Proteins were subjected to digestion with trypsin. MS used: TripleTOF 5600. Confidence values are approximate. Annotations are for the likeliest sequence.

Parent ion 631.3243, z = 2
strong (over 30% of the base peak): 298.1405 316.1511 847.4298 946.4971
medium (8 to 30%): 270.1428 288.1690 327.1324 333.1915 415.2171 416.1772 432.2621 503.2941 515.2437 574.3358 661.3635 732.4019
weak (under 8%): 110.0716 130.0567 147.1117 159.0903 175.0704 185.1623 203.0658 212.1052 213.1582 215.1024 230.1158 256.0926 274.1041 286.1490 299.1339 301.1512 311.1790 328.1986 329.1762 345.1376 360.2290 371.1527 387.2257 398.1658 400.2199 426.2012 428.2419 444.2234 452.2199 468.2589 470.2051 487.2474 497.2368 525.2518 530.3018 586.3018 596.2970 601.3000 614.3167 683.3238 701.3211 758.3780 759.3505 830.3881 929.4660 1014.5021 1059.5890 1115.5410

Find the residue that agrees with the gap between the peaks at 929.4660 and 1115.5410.
The gap comes to 186.0750. The residue that fits is tryptophan (W), residue mass 186.0793.

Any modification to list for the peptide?
No modification to report.

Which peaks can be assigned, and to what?
y1	147.11
y2	333.19
y3	432.26
y4	503.29
y5	574.34
y6	661.36
y7	732.40
y8	847.43
y9	946.50
y10	1059.59
y10++	530.30
b2	203.07
b3	316.15
b4	415.22
b8	759.35
b9	830.39
b10	929.47
b11	1115.54
b3-H2O	298.14
a2	175.07
a4	387.23
int IV	213.16
int VD	215.10
int DAS-H2O	256.09
int DAS	274.10
int ASAA	301.15
int DASA	345.14
imm. W	159.09

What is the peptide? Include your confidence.
DSIVDASAAVWK
Conf.: almost certain
Other possibilities: none in contention

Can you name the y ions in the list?
y1, y2, y3, y4, y5, y6, y7, y8, y9 and y10.

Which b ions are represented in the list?
b2, b3, b4, b8, b9, b10 and b11.

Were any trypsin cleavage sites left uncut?
It has none.

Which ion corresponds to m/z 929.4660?
The identity of the m/z 929.4660 peak is b10: the first 10 residues (DSIVDASAAV), charge 1+.